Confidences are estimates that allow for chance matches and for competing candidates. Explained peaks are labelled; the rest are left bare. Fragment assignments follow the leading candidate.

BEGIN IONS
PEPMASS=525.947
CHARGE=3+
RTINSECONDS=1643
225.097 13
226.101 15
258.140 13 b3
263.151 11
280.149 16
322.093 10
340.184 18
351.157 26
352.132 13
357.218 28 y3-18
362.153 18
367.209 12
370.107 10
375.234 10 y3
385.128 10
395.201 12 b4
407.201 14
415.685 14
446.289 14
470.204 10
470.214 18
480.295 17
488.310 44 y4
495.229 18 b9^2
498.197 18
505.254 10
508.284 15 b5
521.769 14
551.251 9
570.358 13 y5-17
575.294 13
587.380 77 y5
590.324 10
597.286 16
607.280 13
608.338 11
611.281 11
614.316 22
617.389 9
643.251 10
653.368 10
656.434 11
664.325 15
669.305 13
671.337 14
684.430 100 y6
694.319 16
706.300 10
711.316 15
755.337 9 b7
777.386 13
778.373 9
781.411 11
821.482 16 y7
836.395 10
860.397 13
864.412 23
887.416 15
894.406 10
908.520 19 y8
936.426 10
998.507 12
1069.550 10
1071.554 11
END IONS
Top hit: GLSHIC(+57.02)SHPVLVTR (99%)
Modifications: carbamidomethylation on C6 | Explained intensity: 36% | Backbone bonds with an ion: 9 of 13 | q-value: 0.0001 | Precursor neutral mass: 1574.819 Da

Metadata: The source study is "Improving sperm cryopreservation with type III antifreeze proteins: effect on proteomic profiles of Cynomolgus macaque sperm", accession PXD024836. Experimental condition: organism: Macaca fascicularis; material: sperm. enzyme=trypsin. The spectra were recorded on timsTOF Pro.